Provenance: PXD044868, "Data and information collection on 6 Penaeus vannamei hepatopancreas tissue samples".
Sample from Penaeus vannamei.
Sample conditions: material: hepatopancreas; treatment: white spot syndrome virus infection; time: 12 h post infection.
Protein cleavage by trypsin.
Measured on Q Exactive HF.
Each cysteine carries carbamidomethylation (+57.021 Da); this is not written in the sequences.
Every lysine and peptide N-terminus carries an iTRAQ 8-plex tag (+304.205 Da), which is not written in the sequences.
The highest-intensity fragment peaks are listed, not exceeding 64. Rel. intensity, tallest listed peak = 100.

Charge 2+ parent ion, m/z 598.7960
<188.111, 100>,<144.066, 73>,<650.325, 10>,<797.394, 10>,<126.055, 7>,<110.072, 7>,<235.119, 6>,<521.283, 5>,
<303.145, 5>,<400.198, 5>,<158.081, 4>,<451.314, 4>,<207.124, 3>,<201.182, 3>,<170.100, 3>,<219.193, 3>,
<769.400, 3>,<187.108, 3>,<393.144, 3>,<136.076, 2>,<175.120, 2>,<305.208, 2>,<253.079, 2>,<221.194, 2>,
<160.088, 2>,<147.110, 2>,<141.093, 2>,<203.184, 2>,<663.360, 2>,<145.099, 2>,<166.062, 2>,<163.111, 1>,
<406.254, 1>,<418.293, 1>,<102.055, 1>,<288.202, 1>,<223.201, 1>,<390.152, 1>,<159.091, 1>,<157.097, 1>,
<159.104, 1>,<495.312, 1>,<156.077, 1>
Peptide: TDEFPHF (55%)
Neutral mass: 1195.577 Da
Marked peaks:
102.055	immonium E
110.072	immonium H
303.145	y2
305.208	cleaved tag
400.198	y3
406.254	b1
521.283	b2
650.325	b3
769.400	a4
797.394	b4